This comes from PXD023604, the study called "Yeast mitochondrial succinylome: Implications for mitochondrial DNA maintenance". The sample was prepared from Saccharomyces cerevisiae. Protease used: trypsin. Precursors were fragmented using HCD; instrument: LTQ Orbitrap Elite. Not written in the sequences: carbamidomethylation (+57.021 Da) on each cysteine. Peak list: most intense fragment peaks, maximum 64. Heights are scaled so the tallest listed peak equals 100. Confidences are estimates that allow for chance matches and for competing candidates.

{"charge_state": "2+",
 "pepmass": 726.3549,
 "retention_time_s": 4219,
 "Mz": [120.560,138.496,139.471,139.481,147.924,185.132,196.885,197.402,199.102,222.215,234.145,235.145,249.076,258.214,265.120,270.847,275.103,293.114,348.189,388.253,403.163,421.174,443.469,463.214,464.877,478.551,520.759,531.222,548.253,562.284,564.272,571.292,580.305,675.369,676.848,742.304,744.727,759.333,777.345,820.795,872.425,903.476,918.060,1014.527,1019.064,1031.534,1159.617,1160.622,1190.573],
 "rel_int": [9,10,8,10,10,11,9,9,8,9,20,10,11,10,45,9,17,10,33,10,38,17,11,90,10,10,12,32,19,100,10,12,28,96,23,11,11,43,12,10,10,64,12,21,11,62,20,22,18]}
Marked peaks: 234.145 (y2), 265.120 (a2), 275.103 (b2-H2O), 293.114 (b2), 348.189 (y3), 403.163 (b3-H2O), 421.174 (b3), 463.214 (y4), 531.222 (b4-H2O), 562.284 (y5), 571.292 (y9-H2O(2+)), 580.305 (y9(2+)), 675.369 (y6), 759.333 (b5-H2O), 777.345 (b5), 872.425 (b6-H2O), 903.476 (y7), 1014.527 (y8-NH3), 1031.534 (y8), 1159.617 (y9), 1160.622 (y9 iso1)
Ranking:
  EYQQK[Succinyl]IVDNSK [99%]
PTMs: succinylation on K5 | Precursor error: +0.9 ppm | Bond coverage: 8 of 10 | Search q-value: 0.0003 | Protein match: Serine hydroxymethyltransferase, mitochondrial (SHM1, P37292) | Location: 333-343 | Neutral mass: 1450.695 Da | Residues the ladder does not order: E1-Y2, S10-K11